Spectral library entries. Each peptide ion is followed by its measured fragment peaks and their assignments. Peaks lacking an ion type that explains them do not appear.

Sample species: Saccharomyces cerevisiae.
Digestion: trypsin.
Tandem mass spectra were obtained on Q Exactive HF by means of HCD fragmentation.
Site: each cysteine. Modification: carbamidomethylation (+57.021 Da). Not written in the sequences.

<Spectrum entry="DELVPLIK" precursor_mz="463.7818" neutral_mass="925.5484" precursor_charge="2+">
<mzs>129.102 130.086 147.113 217.082 242.186 245.077 260.197 310.213 324.229 340.148 358.161 373.280 423.296 470.335 569.402 682.487</mzs>
<intensities>15 7 13 72 5 60 22 10 18 4 12 6 8 100 29 29</intensities>
<ann>"y1-H2O" "y1-NH3" "y1" "a2" "y2-H2O" "b2" "y2" "LVP internal" "PLI internal" "b3-H2O" "b3" "y3" "LVPL internal" "y4" "y5" "y6"</ann>
</Spectrum>
Match confidence: 99%